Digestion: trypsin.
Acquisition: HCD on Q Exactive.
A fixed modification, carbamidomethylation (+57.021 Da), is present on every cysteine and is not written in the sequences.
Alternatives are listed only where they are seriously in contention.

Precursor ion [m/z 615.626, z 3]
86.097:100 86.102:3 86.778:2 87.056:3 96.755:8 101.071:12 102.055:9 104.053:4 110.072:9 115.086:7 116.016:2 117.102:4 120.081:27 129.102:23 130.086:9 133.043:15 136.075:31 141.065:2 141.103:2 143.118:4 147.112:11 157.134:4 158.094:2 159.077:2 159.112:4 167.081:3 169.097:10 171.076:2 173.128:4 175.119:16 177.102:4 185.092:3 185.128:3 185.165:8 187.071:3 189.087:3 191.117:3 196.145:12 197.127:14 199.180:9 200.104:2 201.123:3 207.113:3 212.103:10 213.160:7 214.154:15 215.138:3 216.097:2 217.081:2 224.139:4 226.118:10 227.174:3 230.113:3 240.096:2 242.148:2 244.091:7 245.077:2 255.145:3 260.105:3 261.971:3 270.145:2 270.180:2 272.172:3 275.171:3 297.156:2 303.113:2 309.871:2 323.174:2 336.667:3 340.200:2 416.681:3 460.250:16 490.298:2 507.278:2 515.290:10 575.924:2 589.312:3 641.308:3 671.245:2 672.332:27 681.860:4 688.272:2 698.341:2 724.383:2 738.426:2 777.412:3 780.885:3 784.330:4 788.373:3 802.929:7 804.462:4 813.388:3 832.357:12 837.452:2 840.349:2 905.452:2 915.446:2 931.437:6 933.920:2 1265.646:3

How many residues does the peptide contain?
A total of 17 residues.

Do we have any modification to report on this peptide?
No modification to report.

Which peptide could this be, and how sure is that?
AACDNGVIIVCPDTSPR (confidence 99%)

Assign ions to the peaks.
[(86.097, "immonium L/I"), (87.056, "immonium N"), (115.086, "a2"), (133.043, "immonium C(cam)"), (158.094, "y1-NH3"), (175.119, "y1"), (255.145, "y2-NH3"), (270.180, "GVI internal"), (272.172, "y2"), (303.113, "b3"), (336.667, "y6++"), (416.681, "y7++"), (460.250, "y4"), (671.245, "b7-NH3"), (672.332, "y6"), (688.272, "b7"), (784.330, "b8-NH3"), (832.357, "y7"), (931.437, "y8")]